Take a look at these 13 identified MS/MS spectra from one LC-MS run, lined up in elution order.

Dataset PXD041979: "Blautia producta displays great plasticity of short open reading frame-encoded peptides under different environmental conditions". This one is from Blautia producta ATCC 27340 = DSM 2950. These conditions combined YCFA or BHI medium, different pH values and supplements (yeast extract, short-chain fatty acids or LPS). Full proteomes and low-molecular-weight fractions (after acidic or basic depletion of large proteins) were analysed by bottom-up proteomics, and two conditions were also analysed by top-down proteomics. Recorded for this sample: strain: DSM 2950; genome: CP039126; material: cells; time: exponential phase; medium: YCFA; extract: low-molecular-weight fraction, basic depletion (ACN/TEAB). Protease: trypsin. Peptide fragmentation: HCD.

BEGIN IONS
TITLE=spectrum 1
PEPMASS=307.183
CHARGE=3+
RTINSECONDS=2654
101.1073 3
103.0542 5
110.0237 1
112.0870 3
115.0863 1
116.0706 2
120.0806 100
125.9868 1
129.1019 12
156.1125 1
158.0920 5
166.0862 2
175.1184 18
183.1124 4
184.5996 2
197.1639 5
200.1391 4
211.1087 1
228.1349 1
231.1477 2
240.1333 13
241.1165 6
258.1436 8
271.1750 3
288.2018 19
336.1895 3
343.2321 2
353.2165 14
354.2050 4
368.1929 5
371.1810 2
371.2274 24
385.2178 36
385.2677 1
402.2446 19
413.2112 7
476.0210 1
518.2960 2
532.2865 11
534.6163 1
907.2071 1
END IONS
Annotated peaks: 101.11 (a1); 112.09 (immonium R-NH3); 120.08 (immonium F); 158.09 (y1-NH3); 175.12 (y1); 200.14 (internal NL-CO); 228.13 (internal NL); 240.13 (b2-H2O); 241.12 (b2-NH3); 258.14 (b2); 271.18 (y2-NH3); 288.20 (y2); 343.23 (a3); 353.22 (b3-H2O); 354.21 (b3-NH3); 371.23 (b3); 385.22 (y3-NH3); 402.24 (y3); 518.30 (b4); 532.29 (y4-NH3)
Interpretation: KELFNLR
Confidence: 0.99
Formula: C42H70N12O11; Share of listed intensity explained: 83%; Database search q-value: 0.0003

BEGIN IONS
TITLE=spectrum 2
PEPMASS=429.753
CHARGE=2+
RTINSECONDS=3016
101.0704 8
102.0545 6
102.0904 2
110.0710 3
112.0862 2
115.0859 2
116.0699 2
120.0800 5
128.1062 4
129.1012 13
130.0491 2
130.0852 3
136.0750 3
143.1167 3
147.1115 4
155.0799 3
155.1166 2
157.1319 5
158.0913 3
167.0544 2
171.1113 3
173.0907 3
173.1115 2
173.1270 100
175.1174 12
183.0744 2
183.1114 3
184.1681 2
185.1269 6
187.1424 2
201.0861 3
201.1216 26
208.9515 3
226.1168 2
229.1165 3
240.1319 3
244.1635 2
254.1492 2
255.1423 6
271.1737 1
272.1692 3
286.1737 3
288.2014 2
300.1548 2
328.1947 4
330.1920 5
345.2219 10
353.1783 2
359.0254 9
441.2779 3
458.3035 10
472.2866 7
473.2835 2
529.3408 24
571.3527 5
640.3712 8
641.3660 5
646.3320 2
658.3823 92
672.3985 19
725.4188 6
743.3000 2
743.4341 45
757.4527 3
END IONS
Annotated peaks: 102.05 (immonium E); 112.09 (immonium R-NH3); 143.12 (internal LG-CO); 157.13 (internal AL-CO); 158.09 (y1-NH3); 171.11 (internal LG); 173.09 (internal EA-CO); 173.13 (a2); 175.12 (y1); 183.07 (internal EA-H2O); 183.11 (b2-H2O); 185.13 (internal AL); 201.09 (internal EA); 201.12 (b2); 229.12 (internal VE); 271.17 (y2-NH3); 288.20 (y2); 300.15 (internal VEA); 328.19 (y3-NH3); 345.22 (y3); 441.28 (y4-NH3); 458.30 (y4); 529.34 (y5); 640.37 (y6-H2O); 658.38 (y6); 757.45 (y7)
Interpretation: TVEALGLR
Confidence: 0.90
Formula: C37H67N11O12; Share of listed intensity explained: 63%; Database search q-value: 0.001

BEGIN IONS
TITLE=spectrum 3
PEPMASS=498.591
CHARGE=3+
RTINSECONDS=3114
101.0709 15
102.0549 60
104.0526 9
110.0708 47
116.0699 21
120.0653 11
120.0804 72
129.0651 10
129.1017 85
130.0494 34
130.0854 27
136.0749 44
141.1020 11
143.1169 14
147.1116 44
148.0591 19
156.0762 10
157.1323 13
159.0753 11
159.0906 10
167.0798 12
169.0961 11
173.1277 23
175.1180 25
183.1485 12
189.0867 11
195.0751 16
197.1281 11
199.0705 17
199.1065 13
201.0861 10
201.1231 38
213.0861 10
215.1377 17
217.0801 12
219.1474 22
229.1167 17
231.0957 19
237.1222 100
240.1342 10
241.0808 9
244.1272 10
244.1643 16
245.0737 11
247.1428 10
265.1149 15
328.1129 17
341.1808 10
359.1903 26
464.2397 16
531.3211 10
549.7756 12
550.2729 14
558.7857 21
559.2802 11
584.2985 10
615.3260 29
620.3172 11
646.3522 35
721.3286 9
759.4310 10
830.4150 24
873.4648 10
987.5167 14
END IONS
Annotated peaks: 102.05 (immonium E); 136.07 (immonium Y); 175.12 (y1); 237.12 (a2); 265.11 (b2); 531.32 (y4); 549.78 (y9-H2O++); 550.27 (y9-NH3++); 558.79 (y9++); 615.33 (y10++); 646.35 (y5); 759.43 (y6); 873.46 (y7); 987.52 (y8)
Interpretation: TYIENNIDKIDR
Confidence: 0.99
Formula: C64H104N18O23; Share of listed intensity explained: 30%; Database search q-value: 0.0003

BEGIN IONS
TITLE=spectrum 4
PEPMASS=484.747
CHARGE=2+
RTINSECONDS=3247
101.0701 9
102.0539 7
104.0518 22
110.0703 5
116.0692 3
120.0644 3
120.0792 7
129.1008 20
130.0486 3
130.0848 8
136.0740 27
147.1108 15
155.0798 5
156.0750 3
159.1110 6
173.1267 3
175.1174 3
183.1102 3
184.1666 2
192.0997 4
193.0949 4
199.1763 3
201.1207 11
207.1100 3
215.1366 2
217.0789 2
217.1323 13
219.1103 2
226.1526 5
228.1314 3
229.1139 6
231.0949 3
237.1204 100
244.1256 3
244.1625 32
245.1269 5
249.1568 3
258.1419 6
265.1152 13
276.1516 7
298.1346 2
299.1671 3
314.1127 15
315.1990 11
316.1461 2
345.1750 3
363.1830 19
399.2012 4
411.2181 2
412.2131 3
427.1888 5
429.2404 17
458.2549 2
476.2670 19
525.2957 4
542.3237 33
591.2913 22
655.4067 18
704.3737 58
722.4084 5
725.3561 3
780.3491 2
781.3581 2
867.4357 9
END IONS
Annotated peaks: 102.05 (immonium E); 129.10 (y1-H2O); 130.08 (y1-NH3); 136.07 (immonium Y); 147.11 (y1); 173.13 (internal IS-CO); 183.11 (internal IS-H2O); 201.12 (internal IS); 217.08 (internal SE); 229.11 (internal LD); 237.12 (a2); 258.14 (y2-H2O); 265.12 (b2); 276.15 (y2); 298.13 (internal DIS-H2O); 316.15 (internal DIS); 345.18 (y3-H2O); 363.18 (y3); 458.25 (y4-H2O); 476.27 (y4); 591.29 (y5); 704.37 (y6); 867.44 (y7)
Interpretation: TYLDISEK
Confidence: 0.90
Formula: C43H69N9O16; Share of listed intensity explained: 56%; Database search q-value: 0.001

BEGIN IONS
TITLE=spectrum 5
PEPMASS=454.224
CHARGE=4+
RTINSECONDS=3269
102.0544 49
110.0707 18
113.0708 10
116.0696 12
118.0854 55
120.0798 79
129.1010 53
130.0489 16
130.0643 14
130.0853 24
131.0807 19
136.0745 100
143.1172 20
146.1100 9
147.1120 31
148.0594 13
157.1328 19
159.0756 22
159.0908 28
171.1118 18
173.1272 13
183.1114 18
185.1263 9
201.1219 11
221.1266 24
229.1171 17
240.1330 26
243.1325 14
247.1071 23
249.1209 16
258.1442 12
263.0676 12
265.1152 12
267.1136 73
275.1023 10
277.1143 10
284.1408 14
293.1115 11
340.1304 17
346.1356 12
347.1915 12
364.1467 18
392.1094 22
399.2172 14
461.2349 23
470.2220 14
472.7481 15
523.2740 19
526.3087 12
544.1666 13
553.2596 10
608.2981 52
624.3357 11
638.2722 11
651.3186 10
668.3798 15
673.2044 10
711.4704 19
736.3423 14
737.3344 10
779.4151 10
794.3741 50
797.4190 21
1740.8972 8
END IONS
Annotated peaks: 102.05 (a1); 110.07 (immonium H); 120.08 (immonium F); 129.10 (y1-H2O); 130.09 (y1-NH3); 136.07 (immonium Y); 147.11 (y1); 265.12 (a2); 275.10 (b2-H2O); 293.11 (b2); 346.14 (b3-H2O); 364.15 (b3); 399.22 (y7++); 472.75 (y8++); 523.27 (y9++); 526.31 (y4); 668.38 (y6); 779.42 (y7-H2O); 797.42 (y7)
Interpretation: EYAIEYTFEAAHNKK
Confidence: 0.99
Formula: C83H120N20O26; Share of listed intensity explained: 38%; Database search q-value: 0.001

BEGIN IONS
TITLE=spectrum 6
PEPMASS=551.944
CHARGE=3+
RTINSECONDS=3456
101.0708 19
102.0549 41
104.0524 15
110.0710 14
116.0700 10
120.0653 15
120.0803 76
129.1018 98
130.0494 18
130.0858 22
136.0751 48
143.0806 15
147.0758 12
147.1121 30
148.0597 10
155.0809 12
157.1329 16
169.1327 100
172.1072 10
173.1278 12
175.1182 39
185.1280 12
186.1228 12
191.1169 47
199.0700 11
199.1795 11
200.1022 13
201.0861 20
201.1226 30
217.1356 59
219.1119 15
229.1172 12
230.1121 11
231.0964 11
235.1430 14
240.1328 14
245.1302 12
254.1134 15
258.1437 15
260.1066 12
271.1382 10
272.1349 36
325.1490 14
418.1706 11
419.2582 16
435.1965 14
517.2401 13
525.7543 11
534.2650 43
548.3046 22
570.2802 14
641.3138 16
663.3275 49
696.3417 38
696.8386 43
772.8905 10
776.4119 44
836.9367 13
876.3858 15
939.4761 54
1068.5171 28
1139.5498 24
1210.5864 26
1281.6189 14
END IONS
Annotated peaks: 101.07 (immonium Q); 102.05 (immonium E); 104.05 (immonium M); 129.10 (y1-H2O); 130.09 (y1-NH3); 136.08 (immonium Y); 147.11 (y1); 217.14 (a2); 245.13 (b2); 271.14 (internal QAA); 419.26 (y4); 525.75 (y9-H2O++); 548.30 (y5); 570.28 (y10++); 641.31 (y12++); 663.33 (y6); 696.34 (y13-H2O++); 696.84 (y13-NH3++); 776.41 (y7); 939.48 (y8); 1068.52 (y9); 1139.55 (y10); 1210.59 (y11); 1281.62 (y12)
Interpretation: LMQAAAEYLDESGKK
Confidence: 0.99
Formula: C71H116N18O25S; Share of listed intensity explained: 48%; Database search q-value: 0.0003

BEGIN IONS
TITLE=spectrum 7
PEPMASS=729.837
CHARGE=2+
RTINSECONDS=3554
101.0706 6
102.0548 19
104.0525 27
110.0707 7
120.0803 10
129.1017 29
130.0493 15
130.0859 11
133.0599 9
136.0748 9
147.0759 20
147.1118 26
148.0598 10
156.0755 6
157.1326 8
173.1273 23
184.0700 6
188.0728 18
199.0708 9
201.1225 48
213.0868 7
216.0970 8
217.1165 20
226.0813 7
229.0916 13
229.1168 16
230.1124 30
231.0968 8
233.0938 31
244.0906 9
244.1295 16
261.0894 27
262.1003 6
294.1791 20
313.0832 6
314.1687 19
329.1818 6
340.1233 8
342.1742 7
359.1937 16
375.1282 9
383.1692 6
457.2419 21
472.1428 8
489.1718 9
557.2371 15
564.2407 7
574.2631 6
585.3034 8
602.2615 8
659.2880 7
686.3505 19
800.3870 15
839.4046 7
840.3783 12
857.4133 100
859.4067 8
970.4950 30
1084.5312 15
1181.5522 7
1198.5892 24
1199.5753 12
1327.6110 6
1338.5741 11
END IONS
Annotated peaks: 101.07 (immonium Q); 102.05 (immonium E); 104.05 (immonium M); 120.08 (immonium F); 129.10 (y1-H2O); 130.09 (y1-NH3); 136.07 (immonium Y); 147.11 (y1); 216.10 (internal NT); 226.08 (internal EN-H2O); 229.09 (internal NN); 230.11 (internal TQ); 233.09 (a2); 244.09 (internal EN); 261.09 (b2); 294.18 (y2); 342.17 (internal NNL); 375.13 (b3); 457.24 (y3); 472.14 (b4-NH3); 489.17 (b4); 574.26 (a5); 585.30 (y4); 602.26 (b5); 659.29 (b6); 686.35 (y5); 800.39 (y6); 839.40 (y7-H2O); 840.38 (y7-NH3); 857.41 (y7); 970.50 (y8); 1084.53 (y9); 1181.55 (y10-NH3); 1198.59 (y10); 1327.61 (y11)
Interpretation: MENNLGNTQYFK
Confidence: 0.99
Formula: C63H95N17O21S; Share of listed intensity explained: 62%; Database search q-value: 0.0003

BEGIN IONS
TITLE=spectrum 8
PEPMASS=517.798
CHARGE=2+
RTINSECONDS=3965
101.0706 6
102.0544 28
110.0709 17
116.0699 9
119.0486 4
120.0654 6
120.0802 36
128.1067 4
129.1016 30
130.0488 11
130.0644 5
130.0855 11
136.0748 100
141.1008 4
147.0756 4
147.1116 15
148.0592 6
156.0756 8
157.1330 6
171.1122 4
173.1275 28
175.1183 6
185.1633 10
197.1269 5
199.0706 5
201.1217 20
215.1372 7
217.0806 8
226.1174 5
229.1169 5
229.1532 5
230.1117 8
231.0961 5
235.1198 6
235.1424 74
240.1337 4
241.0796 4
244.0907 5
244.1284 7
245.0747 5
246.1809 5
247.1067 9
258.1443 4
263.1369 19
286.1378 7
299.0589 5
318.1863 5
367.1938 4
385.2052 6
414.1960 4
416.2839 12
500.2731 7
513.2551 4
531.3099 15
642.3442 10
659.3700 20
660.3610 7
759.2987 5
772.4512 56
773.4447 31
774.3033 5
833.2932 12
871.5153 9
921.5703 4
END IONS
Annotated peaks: 101.07 (immonium Q); 129.10 (y1-H2O); 130.09 (y1-NH3); 136.07 (immonium Y); 147.11 (y1); 171.11 (internal GL); 229.15 (y2-NH3); 235.14 (a2); 244.09 (internal QD); 246.18 (y2); 263.14 (b2); 286.14 (internal DGL); 385.21 (internal DGLV); 414.20 (internal IQDG); 416.28 (y4); 531.31 (y5); 642.34 (y6-NH3); 659.37 (y6); 772.45 (y7); 871.52 (y8)
Interpretation: YVIQDGLVK
Confidence: 0.99
Formula: C48H79N11O14; Share of listed intensity explained: 51%; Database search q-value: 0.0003

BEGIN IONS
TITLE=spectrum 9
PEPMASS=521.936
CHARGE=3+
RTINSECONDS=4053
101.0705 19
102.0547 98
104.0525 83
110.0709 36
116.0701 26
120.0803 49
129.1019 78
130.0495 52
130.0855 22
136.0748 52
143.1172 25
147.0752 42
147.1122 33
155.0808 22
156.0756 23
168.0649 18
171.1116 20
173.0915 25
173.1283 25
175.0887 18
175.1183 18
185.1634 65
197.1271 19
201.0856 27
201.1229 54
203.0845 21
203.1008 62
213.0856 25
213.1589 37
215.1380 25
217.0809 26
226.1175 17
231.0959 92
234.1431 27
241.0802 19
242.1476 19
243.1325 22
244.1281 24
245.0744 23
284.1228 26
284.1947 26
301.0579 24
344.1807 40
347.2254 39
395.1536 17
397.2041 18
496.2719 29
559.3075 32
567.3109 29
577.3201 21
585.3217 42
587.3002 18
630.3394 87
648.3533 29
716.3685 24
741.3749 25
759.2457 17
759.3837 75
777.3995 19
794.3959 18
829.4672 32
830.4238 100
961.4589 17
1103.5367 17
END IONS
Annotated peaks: 102.05 (immonium E); 104.05 (immonium M); 129.10 (y1-H2O); 130.09 (y1-NH3); 143.12 (internal VA-CO); 147.11 (y1); 155.08 (internal AT-H2O); 171.11 (internal VA); 173.09 (internal AT); 173.13 (internal LS-CO); 175.09 (internal AM-CO); 185.16 (internal LV-CO); 201.09 (internal AE); 201.12 (internal LS); 203.08 (internal AM); 203.10 (a2); 213.09 (b2-H2O); 213.16 (internal LV); 215.14 (internal EL-CO); 231.10 (b2); 234.14 (y2); 242.15 (internal VAA); 243.13 (internal EL); 284.19 (internal LVA); 344.18 (b3); 347.23 (y3); 496.27 (b5-H2O); 559.31 (y5-H2O); 567.31 (b6-H2O); 577.32 (y5); 585.32 (b6); 630.34 (y6-H2O); 648.35 (y6); 716.37 (b7); 759.38 (y7-H2O); 777.40 (y7); 830.42 (y8-H2O); 961.46 (y9-H2O); 1103.54 (y11-H2O)
Interpretation: TELVAAMAEATELSK
Confidence: 0.99
Formula: C66H114N16O25S; Share of listed intensity explained: 70%; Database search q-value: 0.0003

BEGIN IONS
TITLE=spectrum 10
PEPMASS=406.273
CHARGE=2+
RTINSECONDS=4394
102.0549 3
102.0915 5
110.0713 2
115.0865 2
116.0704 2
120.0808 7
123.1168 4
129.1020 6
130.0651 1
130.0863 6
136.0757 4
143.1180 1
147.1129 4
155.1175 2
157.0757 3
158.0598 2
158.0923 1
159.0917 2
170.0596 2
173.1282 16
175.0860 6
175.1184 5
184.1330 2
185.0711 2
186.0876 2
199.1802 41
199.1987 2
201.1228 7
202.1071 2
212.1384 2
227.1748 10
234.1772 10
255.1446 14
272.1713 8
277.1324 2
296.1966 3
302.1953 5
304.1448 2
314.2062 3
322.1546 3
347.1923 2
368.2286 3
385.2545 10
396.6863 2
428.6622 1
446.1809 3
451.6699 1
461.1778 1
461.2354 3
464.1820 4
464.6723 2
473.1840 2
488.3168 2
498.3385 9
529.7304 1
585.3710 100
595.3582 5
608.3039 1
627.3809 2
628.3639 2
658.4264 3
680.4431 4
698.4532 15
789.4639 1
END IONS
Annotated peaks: 158.09 (y1-NH3); 173.13 (internal LS-CO); 175.12 (y1); 199.18 (a2); 201.12 (internal LS); 227.17 (b2); 255.14 (y2-NH3); 272.17 (y2); 296.20 (b3-H2O); 314.21 (b3); 368.23 (y3-NH3); 385.25 (y3); 498.34 (y4); 585.37 (y5); 680.44 (y6-H2O); 698.45 (y6)
Interpretation: LLSILPR
Confidence: 0.99
Formula: C38H70N10O9; Share of listed intensity explained: 65%; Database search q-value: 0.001

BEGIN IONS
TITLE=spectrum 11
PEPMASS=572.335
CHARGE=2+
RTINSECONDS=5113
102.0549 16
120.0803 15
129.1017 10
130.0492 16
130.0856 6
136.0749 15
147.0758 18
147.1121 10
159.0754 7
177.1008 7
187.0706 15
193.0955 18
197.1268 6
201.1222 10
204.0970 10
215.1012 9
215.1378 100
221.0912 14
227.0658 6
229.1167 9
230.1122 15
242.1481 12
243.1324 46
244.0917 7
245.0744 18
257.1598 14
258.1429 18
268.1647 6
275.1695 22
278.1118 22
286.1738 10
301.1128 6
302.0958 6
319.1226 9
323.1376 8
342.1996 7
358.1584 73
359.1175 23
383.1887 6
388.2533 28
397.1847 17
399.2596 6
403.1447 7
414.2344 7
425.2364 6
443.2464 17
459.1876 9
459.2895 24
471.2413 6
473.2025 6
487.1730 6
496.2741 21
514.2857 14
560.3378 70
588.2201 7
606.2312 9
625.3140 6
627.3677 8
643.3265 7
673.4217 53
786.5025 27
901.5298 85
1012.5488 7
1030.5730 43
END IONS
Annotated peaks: 102.05 (immonium E); 129.10 (y1-H2O); 130.09 (y1-NH3); 147.11 (y1); 201.12 (internal DL-CO); 215.14 (a2); 227.07 (internal ED-H2O); 229.12 (internal DL); 242.15 (internal LQ); 243.13 (b2); 245.07 (internal ED); 257.16 (y2-H2O); 258.14 (y2-NH3); 268.16 (internal ITA-H2O); 275.17 (y2); 286.17 (internal ITA); 342.20 (internal DLI); 358.16 (b3); 388.25 (y3); 399.26 (internal LITA); 414.23 (internal TALQ); 443.25 (a4); 459.29 (y4); 471.24 (b4); 560.34 (y5); 673.42 (y6); 786.50 (y7); 901.53 (y8); 1030.57 (y9)
Interpretation: IEDLITALQK
Confidence: 0.99
Formula: C51H90N12O17; Share of listed intensity explained: 66%; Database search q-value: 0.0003

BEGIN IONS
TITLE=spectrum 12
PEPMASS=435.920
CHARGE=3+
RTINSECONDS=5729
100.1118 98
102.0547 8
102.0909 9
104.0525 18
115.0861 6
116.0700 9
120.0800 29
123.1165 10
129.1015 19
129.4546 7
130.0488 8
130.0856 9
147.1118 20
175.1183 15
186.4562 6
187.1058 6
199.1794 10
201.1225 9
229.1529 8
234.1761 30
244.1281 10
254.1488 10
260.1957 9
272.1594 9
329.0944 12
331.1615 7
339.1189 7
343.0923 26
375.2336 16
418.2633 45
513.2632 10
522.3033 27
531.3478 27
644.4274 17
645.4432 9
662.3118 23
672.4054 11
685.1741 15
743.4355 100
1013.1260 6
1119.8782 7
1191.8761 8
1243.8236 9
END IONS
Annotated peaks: 104.05 (immonium M); 129.10 (y1-H2O); 130.09 (y1-NH3); 147.11 (y1); 201.12 (y4-NH3++); 244.13 (b2); 254.15 (internal LSA-H2O); 260.20 (y2); 272.16 (internal LSA); 331.16 (b3); 418.26 (y4); 513.26 (b5-H2O); 531.35 (y5); 644.43 (y6); 662.31 (b6)
Interpretation: KDSLSMLLSALK
Confidence: 0.99
Formula: C57H104N14O18S; Share of listed intensity explained: 32%; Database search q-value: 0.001

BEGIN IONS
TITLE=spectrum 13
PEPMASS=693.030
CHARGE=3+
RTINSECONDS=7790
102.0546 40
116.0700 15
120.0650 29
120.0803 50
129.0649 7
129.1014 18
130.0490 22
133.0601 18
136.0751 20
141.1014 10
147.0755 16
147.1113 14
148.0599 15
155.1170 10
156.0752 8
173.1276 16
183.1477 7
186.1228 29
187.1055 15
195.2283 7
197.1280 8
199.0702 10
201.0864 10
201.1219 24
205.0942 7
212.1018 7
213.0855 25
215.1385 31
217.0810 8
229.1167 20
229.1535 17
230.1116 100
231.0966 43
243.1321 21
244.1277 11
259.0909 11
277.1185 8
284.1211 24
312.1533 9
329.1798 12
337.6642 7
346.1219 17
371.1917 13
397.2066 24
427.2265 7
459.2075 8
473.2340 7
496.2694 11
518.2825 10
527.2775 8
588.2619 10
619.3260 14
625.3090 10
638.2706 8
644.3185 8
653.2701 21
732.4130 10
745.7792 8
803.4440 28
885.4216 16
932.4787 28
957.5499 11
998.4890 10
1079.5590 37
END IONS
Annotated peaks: 102.05 (immonium E); 120.08 (immonium F); 129.10 (y1-H2O); 147.11 (y1); 173.13 (a2); 201.12 (b2); 312.15 (b3-H2O); 346.12 (internal SEE); 371.19 (internal EIQ); 427.23 (internal IQGQ); 459.21 (b4); 518.28 (y4); 619.33 (y5); 732.41 (y6); 803.44 (y7); 885.42 (b8); 932.48 (y8); 998.49 (b9); 1079.56 (y9)
Interpretation: ISEEIQGQIFEALTELEK
Confidence: 0.99
Formula: C92H149N21O33; Share of listed intensity explained: 33%; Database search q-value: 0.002